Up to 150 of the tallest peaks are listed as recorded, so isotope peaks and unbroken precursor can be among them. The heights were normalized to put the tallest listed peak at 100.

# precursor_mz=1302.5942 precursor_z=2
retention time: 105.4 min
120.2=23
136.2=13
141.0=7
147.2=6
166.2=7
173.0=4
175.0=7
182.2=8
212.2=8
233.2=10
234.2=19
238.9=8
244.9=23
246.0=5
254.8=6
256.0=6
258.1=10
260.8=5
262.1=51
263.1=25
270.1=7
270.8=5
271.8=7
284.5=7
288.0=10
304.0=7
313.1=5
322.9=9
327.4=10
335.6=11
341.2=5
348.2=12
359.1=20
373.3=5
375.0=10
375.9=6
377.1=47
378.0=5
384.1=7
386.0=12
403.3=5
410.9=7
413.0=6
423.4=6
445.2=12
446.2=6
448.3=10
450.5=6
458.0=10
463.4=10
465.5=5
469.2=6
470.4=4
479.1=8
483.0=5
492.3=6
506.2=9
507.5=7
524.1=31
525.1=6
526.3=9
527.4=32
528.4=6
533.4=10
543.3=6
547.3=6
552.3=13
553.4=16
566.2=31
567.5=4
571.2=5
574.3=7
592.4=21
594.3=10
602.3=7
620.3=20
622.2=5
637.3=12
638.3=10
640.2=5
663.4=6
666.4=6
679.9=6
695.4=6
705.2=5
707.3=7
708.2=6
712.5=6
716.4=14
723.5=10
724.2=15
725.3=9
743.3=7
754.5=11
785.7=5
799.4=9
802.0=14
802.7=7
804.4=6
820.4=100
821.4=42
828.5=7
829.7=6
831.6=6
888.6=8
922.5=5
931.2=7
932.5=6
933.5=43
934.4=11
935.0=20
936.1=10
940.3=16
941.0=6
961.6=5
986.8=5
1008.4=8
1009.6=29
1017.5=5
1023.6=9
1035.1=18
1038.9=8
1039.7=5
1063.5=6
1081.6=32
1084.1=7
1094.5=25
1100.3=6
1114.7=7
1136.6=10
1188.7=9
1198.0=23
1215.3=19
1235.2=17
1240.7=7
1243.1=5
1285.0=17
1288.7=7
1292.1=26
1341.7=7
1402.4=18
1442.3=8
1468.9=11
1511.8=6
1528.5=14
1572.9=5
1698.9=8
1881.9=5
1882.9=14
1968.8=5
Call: NFDFLSPWEGTDYVLPGDEKTSS - almost certain
Chemical formula: C118H166N26O41
Calculated monoisotopic mass: 2603.1704 Da
Share of listed intensity explained: 31%
Backbone bonds with an ion: 11 of 22
Protein match: NADH-quinone oxidoreductase subunit C (nuoC, A9W1N1)
Residues: 197-219
Protein's organism: Methylorubrum extorquens
Observed mass: 2603.174 Da
Order not shown by the fragments: N1-F2, P7-W8, G10-V14, D18-S23
Peak assignments:
- 666.4: y6
- 723.5: y7
- 820.4: y8
- 933.5: y9
- 799.4: y15 2+
- 941.0: y17 2+
- 262.1: b2
- 377.1: b3
- 524.1: b4
- 637.3: b5
- 724.2: b6
- 1136.6: b9
- 1881.9: b16
- 175.0: y2-H2O
- 533.4: y5-H2O
- 705.2: y7-H2O
- 244.9: b2-NH3
- 359.1: b3-H2O
- 506.2: b4-H2O
- 620.3: b5-NH3
- 707.3: b6-NH3
- 804.4: b7-NH3
- 234.2: a2
- 120.2: imm. F
- 136.2: imm. Y
- 378.0: b3 isotope
- 525.1: b4 isotope
- 725.3: b6 isotope
- 934.4: y9 isotope

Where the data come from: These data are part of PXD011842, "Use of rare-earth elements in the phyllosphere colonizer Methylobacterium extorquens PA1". Biological source: Methylorubrum extorquens PA1. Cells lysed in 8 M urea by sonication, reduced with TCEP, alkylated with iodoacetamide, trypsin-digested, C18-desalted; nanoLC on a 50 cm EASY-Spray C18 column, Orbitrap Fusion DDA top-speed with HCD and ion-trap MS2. Sample conditions: strain: PA1; material: bacterial cells. Proteins were subjected to digestion with trypsin. How were the spectra acquired? On Orbitrap Fusion, using HCD. The fragment scans are low resolution (about ±0.5 m/z).